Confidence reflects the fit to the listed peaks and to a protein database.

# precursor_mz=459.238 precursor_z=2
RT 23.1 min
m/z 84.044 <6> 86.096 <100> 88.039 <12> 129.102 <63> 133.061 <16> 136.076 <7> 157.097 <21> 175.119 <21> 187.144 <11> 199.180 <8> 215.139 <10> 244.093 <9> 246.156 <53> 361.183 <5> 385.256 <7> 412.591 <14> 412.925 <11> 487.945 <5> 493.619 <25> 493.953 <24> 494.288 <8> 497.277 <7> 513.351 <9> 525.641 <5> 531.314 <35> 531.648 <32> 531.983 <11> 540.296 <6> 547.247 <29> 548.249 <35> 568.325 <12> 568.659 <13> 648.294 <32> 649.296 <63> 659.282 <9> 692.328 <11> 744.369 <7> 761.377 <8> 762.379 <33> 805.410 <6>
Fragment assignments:
imm(E-H2O)	84.04
imm(L/I)	86.10
imm(D)	88.04
a2	129.10
b2	157.10
y1	175.12
internal LT-CO	187.14
internal LT	215.14
y2	246.16
y3	361.18
y5	547.25
y6	648.29
y7	761.38
Shortlist:
1) GVLTGEDAR [very high, 99%]
Mods: none | Formula: C37H64N12O15 | Monoisotopic mass: 916.4614 Da | Share of listed intensity explained: 47% | Backbone bonds with an ion: 6 of 8 | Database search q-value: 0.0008 | Neutral mass: 916.461 Da | Residues the ladder does not order: G1-V2, G5-E6

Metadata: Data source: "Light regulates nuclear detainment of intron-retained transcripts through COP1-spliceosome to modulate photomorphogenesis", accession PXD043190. Material from Arabidopsis thaliana was analysed. Immunoprecipitation of tagged DCS proteins, on-bead Lys-C/trypsin digestion, StageTip cleanup; Easy-nLC 1200 with a 35 cm C18 column, 75 min gradient; Orbitrap Eclipse DDA with HCD fragmentation and ion-trap MS2. The sample: genotype: DCS1 overexpression (YFP tag); treatment: immunoprecipitation bait DCS1 (YFP tag). The protease used was trypsin. Fragmentation method: HCD.